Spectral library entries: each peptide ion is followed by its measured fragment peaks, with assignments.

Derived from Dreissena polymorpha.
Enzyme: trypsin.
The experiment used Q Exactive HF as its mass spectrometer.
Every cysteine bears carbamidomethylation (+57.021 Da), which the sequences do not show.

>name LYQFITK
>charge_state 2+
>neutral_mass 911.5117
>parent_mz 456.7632
#m/e | norm. int. | label
70.0658 | 992 | 
72.0814 | 1652 | 
74.0604 | 154 | immonium T
84.0450 | 488 | immonium Q-NH3
84.0813 | 1869 | immonium K-NH3
86.0969 | 10000 | immonium L/I
101.0713 | 736 | immonium Q
110.0714 | 1091 | 
120.0808 | 3201 | immonium F
129.1023 | 1887 | y1-H2O
130.0863 | 775 | y1-NH3
133.0429 | 463 | 
136.0756 | 7314 | immonium Y
147.1128 | 1417 | y1
154.1587 | 105 | 
159.0907 | 124 | 
159.1126 | 101 | 
167.0810 | 165 | 
169.0972 | 129 | 
175.1186 | 401 | 
181.0963 | 145 | 
185.0919 | 282 | 
199.1805 | 164 | 
207.1122 | 316 | 
213.1227 | 102 | 
215.1383 | 269 | IT internal
217.0974 | 101 | 
230.1501 | 426 | y2-H2O
231.1118 | 155 | 
233.1627 | 145 | FI-CO internal
240.1335 | 144 | 
246.1271 | 168 | 
248.1386 | 243 | QF-CO internal
248.1615 | 1838 | y2
249.1595 | 3665 | a2
258.1235 | 462 | 
260.1960 | 119 | 
261.1597 | 154 | FI internal
276.1337 | 942 | QF internal
277.1531 | 359 | b2
283.1436 | 111 | 
292.1282 | 1497 | YQ internal
326.2054 | 347 | 
344.1955 | 127 | 
361.2436 | 904 | y3
366.1807 | 103 | 
371.2046 | 229 | 
372.1920 | 165 | 
388.6957 | 102 | 
389.2163 | 490 | QFI internal
420.2221 | 117 | 
439.1972 | 1140 | YQF internal
473.2406 | 133 | 
490.2694 | 119 | QFIT internal
508.3130 | 1110 | y4
524.2885 | 110 | 
567.2992 | 115 | 
579.3212 | 375 | 
618.3585 | 468 | y5-H2O
619.3480 | 1261 | y5-NH3
636.3721 | 1301 | y5
678.3861 | 162 | 
799.4344 | 747 | y6
ID confidence: 99%

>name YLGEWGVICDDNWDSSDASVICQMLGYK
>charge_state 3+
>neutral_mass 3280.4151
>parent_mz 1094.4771
#m/e | norm. int. | label
229.1175 | 1669 | 
249.1591 | 2305 | a2
277.1542 | 1389 | b2
289.0964 | 1892 | 
300.1549 | 1134 | LGE internal
349.1497 | 1388 | 
361.1828 | 1543 | 
367.1954 | 5278 | y3
392.1812 | 2233 | 
420.1353 | 1199 | CQM internal
463.2165 | 2729 | b4
480.2801 | 3547 | y4
517.2653 | 1345 | 
533.2222 | 1123 | ICQM internal
577.2625 | 1385 | 
585.3769 | 1675 | 
611.3193 | 2203 | y5
618.3232 | 1809 | 
619.3137 | 1404 | 
631.3069 | 1499 | 
659.3039 | 2375 | 
676.3303 | 5444 | 
706.3139 | 1370 | b6
730.3751 | 1287 | 
732.3889 | 1107 | 
739.3807 | 1974 | y6
758.3798 | 1769 | 
759.3727 | 1177 | 
765.3940 | 2030 | 
775.3976 | 1771 | 
777.3907 | 1505 | a7
805.3892 | 3320 | b7
819.4059 | 1279 | 
895.4656 | 1335 | 
896.4458 | 1919 | 
899.4080 | 6611 | y7
918.4769 | 2367 | b8
978.5209 | 1333 | 
983.5289 | 1135 | 
997.4764 | 1818 | 
1012.4943 | 9126 | y8
1014.4895 | 1593 | 
1059.5173 | 1310 | 
1098.5282 | 1683 | 
1111.5685 | 3237 | y9
1155.5458 | 2891 | 
1172.6270 | 1478 | 
1198.5925 | 4355 | y10
1212.5688 | 8032 | 
1269.6482 | 2264 | y11
1270.6266 | 1329 | 
1299.5995 | 9556 | 
1384.6902 | 1605 | 
1385.6704 | 1155 | 
1394.6741 | 1499 | 
1412.6819 | 10000 | 
1422.5980 | 1154 | b12
1471.6959 | 1388 | y13
1511.7500 | 8374 | 
1558.7290 | 1274 | y14
1610.8086 | 1594 | 
1673.7731 | 1152 | y15
1724.8788 | 1917 | 
1725.8418 | 1107 | 
ID confidence: 99%

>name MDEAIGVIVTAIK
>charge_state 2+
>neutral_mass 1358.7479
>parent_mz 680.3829
#m/e | norm. int. | label
102.0553 | 522 | immonium E
104.0533 | 3889 | immonium M
120.0810 | 512 | 
127.0863 | 255 | 
129.1025 | 1113 | y1-H2O
130.0863 | 480 | y1-NH3
147.1128 | 1390 | y1
157.1337 | 436 | AI-CO internal
169.1330 | 249 | 
173.0916 | 717 | TA internal
174.0585 | 950 | 
175.1184 | 468 | 
185.1280 | 489 | AI internal
199.1799 | 483 | 
201.0686 | 1351 | 
201.0869 | 1733 | EA internal
213.1591 | 533 | VI internal
217.0817 | 522 | DE-CO internal
219.0797 | 2163 | a2
228.1339 | 263 | 
245.0771 | 2671 | DE internal
247.0748 | 8428 | b2
254.1493 | 262 | VTA-H2O internal
256.0924 | 453 | 
260.1970 | 1127 | y2
270.1804 | 1704 | IGV internal
272.1608 | 246 | VTA internal
298.1027 | 551 | DEA-H2O internal
311.1699 | 433 | 
316.1136 | 5737 | DEA internal
331.2338 | 1470 | y3
341.2174 | 652 | AIGV internal
367.2330 | 609 | 
369.2514 | 804 | GVIV internal
376.1171 | 5718 | b3
385.2438 | 783 | IVTA internal
401.1489 | 769 | 
410.2414 | 291 | 
419.1594 | 586 | a4
424.2558 | 1548 | 
429.1425 | 640 | b4-H2O
429.1981 | 482 | DEAI internal
432.2807 | 3042 | y4
442.2645 | 698 | 
447.1551 | 4941 | b4
454.2995 | 249 | 
510.2656 | 429 | 
515.2162 | 560 | 
523.3241 | 1449 | 
531.3500 | 1919 | y5
532.2418 | 555 | 
532.3409 | 254 | 
541.3329 | 1683 | 
555.3497 | 770 | 
636.4075 | 733 | 
644.4334 | 2568 | y6
654.4199 | 820 | 
706.3916 | 1584 | 
743.5071 | 1035 | y7
800.5247 | 10000 | y8
913.6091 | 3276 | y9
984.6469 | 1442 | y10
1113.6820 | 727 | y11
1228.7057 | 640 | y12
ID confidence: 99%

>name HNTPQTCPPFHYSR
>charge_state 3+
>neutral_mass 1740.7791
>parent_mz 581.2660
#m/e | norm. int. | label
127.0869 | 614 | 
129.1024 | 4736 | 
130.0864 | 552 | 
131.0815 | 570 | 
133.0430 | 3809 | immonium C(cam)
143.0817 | 1014 | 
147.1127 | 1664 | 
175.1187 | 3525 | y1
182.1289 | 1871 | 
183.1130 | 1240 | 
200.1386 | 1477 | 
207.0882 | 2352 | 
211.6113 | 878 | 
213.0323 | 2255 | 
220.0750 | 1060 | 
226.1181 | 2534 | 
227.1026 | 1235 | 
228.1337 | 1305 | 
235.0828 | 1515 | b2-NH3
246.1265 | 1370 | 
248.0697 | 7241 | 
248.1602 | 1346 | 
252.1089 | 4968 | b2
258.1444 | 1026 | 
270.1445 | 1688 | 
281.6399 | 629 | y4++
291.1180 | 2014 | 
298.1389 | 1047 | 
309.1559 | 1318 | TPQ-H2O internal
327.1657 | 1356 | TPQ internal
331.1556 | 1300 | b6-H2O++
353.1573 | 3550 | b3
382.1869 | 554 | PFH internal
403.7008 | 2166 | y6++
425.2141 | 1642 | y3
452.2272 | 4023 | y7++
467.2355 | 582 | 
545.2487 | 1058 | y4-NH3
562.2748 | 2408 | y4
578.2675 | 1959 | b5
593.3256 | 1484 | 
601.3311 | 4563 | 
604.3053 | 1016 | 
605.3138 | 1090 | 
661.3045 | 1448 | b6-H2O
688.3598 | 4036 | 
709.3409 | 1567 | y5
775.4224 | 2015 | 
784.4103 | 577 | 
785.3784 | 1448 | 
789.3716 | 612 | y6-NH3
802.4028 | 8242 | 
806.3944 | 7095 | y6
862.4401 | 1406 | 
886.4221 | 1594 | y7-NH3
898.4662 | 623 | 
903.4475 | 10000 | y7
915.4892 | 6772 | 
932.4801 | 1058 | 
933.4883 | 2576 | 
1063.4750 | 1212 | y8
1064.4750 | 1249 | y8 isotope
1164.5242 | 1418 | y9
1185.6317 | 1080 | 
ID confidence: 99%

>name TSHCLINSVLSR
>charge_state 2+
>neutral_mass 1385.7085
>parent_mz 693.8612
#m/e | norm. int. | label
101.0713 | 623 | 
102.0552 | 887 | 
110.0715 | 10000 | immonium H
112.0872 | 356 | immonium R-NH3
120.0809 | 1630 | 
127.0863 | 1014 | 
129.1023 | 5103 | 
130.0867 | 1260 | 
136.0753 | 1207 | 
138.0658 | 358 | 
147.1128 | 2014 | 
155.0926 | 1003 | 
159.0912 | 1379 | 
175.1186 | 2695 | y1
186.1233 | 711 | 
199.1071 | 756 | 
214.6595 | 350 | 
215.1383 | 370 | 
225.0980 | 903 | SH internal
227.1029 | 603 | 
240.1343 | 544 | 
246.0986 | 371 | 
258.1099 | 352 | 
258.1434 | 1238 | 
262.1506 | 759 | y2
270.1918 | 333 | 
276.1545 | 945 | 
290.1245 | 618 | 
298.0970 | 1792 | HC internal
308.1342 | 1515 | b3-H2O
326.1440 | 1672 | b3
343.1719 | 364 | 
375.2348 | 646 | y3
442.2475 | 793 | 
486.1746 | 877 | b4
561.3344 | 989 | y5
573.2961 | 1047 | 
599.2604 | 368 | b5
599.8209 | 2986 | y10++
637.2953 | 953 | 
675.3804 | 2854 | y6
685.3471 | 341 | precursor-NH3++
686.3752 | 361 | 
698.4023 | 377 | 
750.3788 | 726 | 
788.4622 | 3196 | y7
811.4420 | 618 | 
855.4951 | 337 | 
875.4377 | 338 | 
882.4769 | 1008 | 
883.4932 | 2083 | 
901.5447 | 4233 | y8
903.9530 | 755 | 
968.5780 | 913 | 
995.5662 | 874 | 
996.5756 | 1693 | 
997.5847 | 1827 | 
1001.5272 | 542 | 
1044.5503 | 354 | y9-NH3
1061.5751 | 6841 | y9
1082.6621 | 730 | 
1109.6565 | 340 | 
1110.6492 | 931 | 
1239.6935 | 375 | 
ID confidence: 99%

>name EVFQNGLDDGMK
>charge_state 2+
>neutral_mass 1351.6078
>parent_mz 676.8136
#m/e | norm. int. | label
101.0712 | 625 | immonium Q
102.0552 | 480 | a1
104.0530 | 152 | immonium M
110.0715 | 1538 | 
120.0809 | 10000 | immonium F
127.0866 | 489 | 
129.1024 | 1766 | y1-H2O
130.0864 | 839 | y1-NH3
136.0757 | 1288 | 
147.1125 | 1497 | y1
156.1022 | 257 | 
157.0970 | 161 | 
159.0914 | 805 | 
165.1020 | 1736 | 
171.1124 | 171 | GL internal
175.1186 | 621 | 
183.1128 | 1896 | 
186.0895 | 152 | 
201.1233 | 5264 | a2
211.1077 | 774 | b2-H2O
225.0987 | 151 | 
226.0813 | 148 | 
229.1177 | 2048 | b2
243.1100 | 232 | QN internal
247.1072 | 332 | 
259.1070 | 602 | 
265.1178 | 523 | 
275.1028 | 277 | 
276.1331 | 1718 | FQ internal
278.1530 | 310 | y2
288.0822 | 274 | DDG internal
304.9630 | 171 | 
335.1744 | 2416 | y3
351.1670 | 356 | 
358.1747 | 473 | b3-H2O
368.1919 | 139 | 
373.1514 | 141 | 
375.2043 | 249 | VFQ internal
390.1776 | 143 | FQN internal
415.1702 | 137 | 
450.2015 | 1652 | y4
475.2523 | 315 | 
480.2157 | 346 | y9-H2O++
545.7320 | 158 | 
546.2904 | 673 | 
547.2155 | 129 | y5-H2O
554.2418 | 139 | y10-NH3++
565.2289 | 1534 | y5
645.3581 | 344 | 
658.2996 | 146 | 
735.3346 | 2561 | y7
814.3389 | 130 | 
831.4326 | 221 | 
832.3470 | 989 | y8-NH3
849.3758 | 3811 | y8
942.3873 | 151 | 
943.3813 | 443 | 
959.4200 | 332 | y9-H2O
960.4078 | 2186 | y9-NH3
977.4349 | 495 | y9
1061.4906 | 147 | 
1089.4608 | 147 | 
1090.4777 | 149 | 
1124.5037 | 1516 | y10
ID confidence: 99%